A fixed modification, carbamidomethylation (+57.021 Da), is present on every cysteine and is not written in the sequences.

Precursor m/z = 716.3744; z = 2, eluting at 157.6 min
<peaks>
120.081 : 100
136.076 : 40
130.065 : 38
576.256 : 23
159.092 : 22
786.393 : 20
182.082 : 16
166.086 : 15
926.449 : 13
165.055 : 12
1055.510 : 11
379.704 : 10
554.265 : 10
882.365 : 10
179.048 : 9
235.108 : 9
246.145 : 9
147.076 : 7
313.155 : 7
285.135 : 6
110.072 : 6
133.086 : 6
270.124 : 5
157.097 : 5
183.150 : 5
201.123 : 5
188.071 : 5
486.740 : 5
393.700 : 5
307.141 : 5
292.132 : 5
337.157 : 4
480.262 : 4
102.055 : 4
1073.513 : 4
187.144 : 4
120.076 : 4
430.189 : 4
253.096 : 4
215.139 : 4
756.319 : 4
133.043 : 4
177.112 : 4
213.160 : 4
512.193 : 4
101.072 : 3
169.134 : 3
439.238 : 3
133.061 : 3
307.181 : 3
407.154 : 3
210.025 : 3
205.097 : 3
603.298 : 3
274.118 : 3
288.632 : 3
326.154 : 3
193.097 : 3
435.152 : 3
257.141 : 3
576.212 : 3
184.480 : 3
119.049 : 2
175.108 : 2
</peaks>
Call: HFYQPIWTLVGA - 0.99
Molecular formula: C71H98N16O16
Monoisotopic mass: 1430.7347 Da
Precursor mass error: -0.3 ppm
Explained intensity: 52%
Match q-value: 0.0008
Protein match: Sulfide:quinone oxidoreductase, mitochondrial (SQOR, Q9Y6N5)
Protein's organism: Homo sapiens
Neutral mass: 1430.734 Da
Termini: one end was not made by the enzyme
Residues the ladder does not order: H1-F2, Y3-Q4, P5-I6, G11-A12
Explained peaks:
mz,ion
147.076,y(2)
246.145,y(3)
285.135,b(2)
576.256,b(4)
786.393,b(6)
393.700,b(6)(2+)
486.740,b(7)(2+)
1073.513,b(8)
430.189,b(3)-H2O
1055.510,b(8)-H2O
257.141,a(2)
157.097,internal VG
187.144,internal TL-CO
213.160,internal LV
215.139,internal TL
292.132,internal YQ
101.072,immonium Q
110.072,immonium H
120.081,immonium F
136.076,immonium Y
159.092,immonium W

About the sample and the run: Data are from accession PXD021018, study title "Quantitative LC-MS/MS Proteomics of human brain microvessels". In terms of species, the sample is from Homo sapiens. Experimental condition: material: brain microvessels; extract: tryptic peptides (FASP). Enzyme: trypsin. MS instrument: Q Exactive HF | fragmentation: HCD.